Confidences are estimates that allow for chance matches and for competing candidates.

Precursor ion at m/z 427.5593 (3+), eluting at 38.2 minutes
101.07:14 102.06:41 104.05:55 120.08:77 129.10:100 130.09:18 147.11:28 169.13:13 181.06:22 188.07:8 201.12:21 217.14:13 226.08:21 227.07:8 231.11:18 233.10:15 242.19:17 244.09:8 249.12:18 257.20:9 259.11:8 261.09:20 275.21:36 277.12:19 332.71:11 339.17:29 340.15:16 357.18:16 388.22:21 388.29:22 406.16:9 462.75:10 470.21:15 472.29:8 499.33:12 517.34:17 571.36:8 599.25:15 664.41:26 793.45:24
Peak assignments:
147.11 → y1
275.21 → y2
388.29 → y3
517.34 → y4
664.41 → y5
332.71 → y5(2+)
793.45 → y6
462.75 → y7(2+)
244.09 → b2
357.18 → b3
129.10 → y1-H2O
130.09 → y1-NH3
257.20 → y2-H2O
499.33 → y4-H2O
388.22 → y6-H2O(2+)
226.08 → b2-H2O
227.07 → b2-NH3
339.17 → b3-H2O
340.15 → b3-NH3
470.21 → b4-H2O
599.25 → b5-H2O
101.07 → a1
233.10 → int. ME-CO
242.19 → int. IK
249.12 → int. EF-CO
259.11 → int. EF-H2O
261.09 → int. ME
277.12 → int. EF
406.16 → int. EFE
102.06 → immonium E
104.05 → immonium M
120.08 → immonium F
Call: QDLMEFEIKK (almost certain)
PTMs: none; Calculated mass: 1279.6482 Da; Precursor error: +6.1 ppm; Intensity explained: 87%; Bonds covered: 8 of 9; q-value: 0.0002

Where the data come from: The sample originates from Dictyostelium discoideum. Protease for the digest: trypsin. MS instrument: Q Exactive | fragmentation: HCD.